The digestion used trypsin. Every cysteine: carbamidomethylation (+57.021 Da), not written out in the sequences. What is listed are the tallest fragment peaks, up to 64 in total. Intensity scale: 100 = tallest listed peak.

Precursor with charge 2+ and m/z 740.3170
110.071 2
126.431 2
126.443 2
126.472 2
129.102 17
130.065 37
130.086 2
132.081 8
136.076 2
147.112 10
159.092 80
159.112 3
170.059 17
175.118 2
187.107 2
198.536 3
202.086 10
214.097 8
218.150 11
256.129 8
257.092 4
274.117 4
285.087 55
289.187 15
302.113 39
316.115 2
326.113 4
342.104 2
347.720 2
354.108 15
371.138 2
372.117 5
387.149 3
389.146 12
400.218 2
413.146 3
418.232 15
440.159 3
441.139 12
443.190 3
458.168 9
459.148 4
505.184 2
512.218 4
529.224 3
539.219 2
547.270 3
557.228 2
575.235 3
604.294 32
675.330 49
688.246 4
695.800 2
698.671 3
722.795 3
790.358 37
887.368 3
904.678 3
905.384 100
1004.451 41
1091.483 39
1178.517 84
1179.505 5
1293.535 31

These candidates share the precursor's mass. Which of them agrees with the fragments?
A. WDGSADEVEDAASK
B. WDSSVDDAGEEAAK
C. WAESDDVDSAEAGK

Answer: B
Matching the b and y ions to the spectrum gives 4 for A, 15 for B and 2 for C.

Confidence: 99%
Peak assignments: 147.11 -> y_1, 218.15 -> y_2, 289.19 -> y_3, 418.23 -> y_4, 547.27 -> y_5, 604.29 -> y_6, 675.33 -> y_7, 790.36 -> y_8, 905.38 -> y_9, 1004.45 -> y_10, 1091.48 -> y_11, 1178.52 -> y_12, 1293.54 -> y_13, 302.11 -> b_2, 389.15 -> b_3, 129.10 -> y_1-H2O, 130.09 -> y_1-NH3, 400.22 -> y_4-H2O, 887.37 -> y_9-H2O, 371.14 -> b_3-H2O, 458.17 -> b_4-H2O, 274.12 -> a_2, 159.11 -> internal SV-CO, 187.11 -> internal SV, 316.12 -> internal GEE, 387.15 -> internal AGEE, 159.09 -> imm W